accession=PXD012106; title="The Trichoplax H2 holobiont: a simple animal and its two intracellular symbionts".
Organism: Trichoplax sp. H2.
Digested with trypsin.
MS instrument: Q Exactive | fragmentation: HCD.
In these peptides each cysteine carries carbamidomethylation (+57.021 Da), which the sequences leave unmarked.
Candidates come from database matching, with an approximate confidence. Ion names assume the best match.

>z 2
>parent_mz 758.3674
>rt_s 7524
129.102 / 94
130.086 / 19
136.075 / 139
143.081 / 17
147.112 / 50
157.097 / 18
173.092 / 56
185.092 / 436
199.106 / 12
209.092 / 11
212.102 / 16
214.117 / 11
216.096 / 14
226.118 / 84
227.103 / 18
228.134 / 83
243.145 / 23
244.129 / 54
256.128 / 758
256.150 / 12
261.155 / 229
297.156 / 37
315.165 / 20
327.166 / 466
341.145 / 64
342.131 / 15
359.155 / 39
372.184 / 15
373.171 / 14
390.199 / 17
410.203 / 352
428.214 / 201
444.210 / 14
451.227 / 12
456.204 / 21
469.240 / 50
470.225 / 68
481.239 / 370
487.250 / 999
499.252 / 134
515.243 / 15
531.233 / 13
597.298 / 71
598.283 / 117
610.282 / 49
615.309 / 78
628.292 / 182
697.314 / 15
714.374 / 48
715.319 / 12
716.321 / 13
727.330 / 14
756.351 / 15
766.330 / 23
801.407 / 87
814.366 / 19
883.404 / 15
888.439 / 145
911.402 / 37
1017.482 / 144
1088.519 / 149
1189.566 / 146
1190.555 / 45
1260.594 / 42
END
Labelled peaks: 129.102 -> y1-H2O | 130.086 -> y1-NH3 | 143.081 -> internal AA | 147.112 -> y1 | 157.097 -> a2 | 173.092 -> internal AT | 185.092 -> b2 | 199.106 -> internal PE-CO | 209.092 -> internal PE-H2O | 214.117 -> internal AAA | 226.118 -> internal QP | 227.103 -> internal PE | 228.134 -> a3 | 243.145 -> y2-H2O | 244.129 -> y2-NH3 | 256.128 -> b3 | 261.155 -> y2 | 297.156 -> internal SVQ-H2O | 315.165 -> internal SVQ | 327.166 -> b4 | 341.145 -> internal PEN | 372.184 -> y3-H2O | 373.171 -> y3-NH3 | 390.199 -> y3 | 410.203 -> b5-H2O | 428.214 -> b5 | 469.240 -> y4-H2O | 470.225 -> y4-NH3 | 481.239 -> b6-H2O | 487.250 -> y4 | 499.252 -> b6 | 597.298 -> y5-H2O | 598.283 -> y5-NH3 | 610.282 -> b7-H2O | 615.309 -> y5 | 628.292 -> b7 | 697.314 -> b8-H2O | 714.374 -> y6 | 715.319 -> b8 | 801.407 -> y7 | 888.439 -> y8 | 1017.482 -> y9 | 1088.519 -> y10 | 1189.566 -> y11 | 1260.594 -> y12
Potential peptides:
1) (ac)-AAAATAESSVQPENK (almost certain)
Modified residues: acetylation on the N-terminus
Calculated monoisotopic mass: 1514.7213 Da
Share of listed intensity explained: 93%
Bond coverage: 13 of 14
Precursor neutral mass: 1514.720 Da
Order not fixed by the main ion series: A1-A2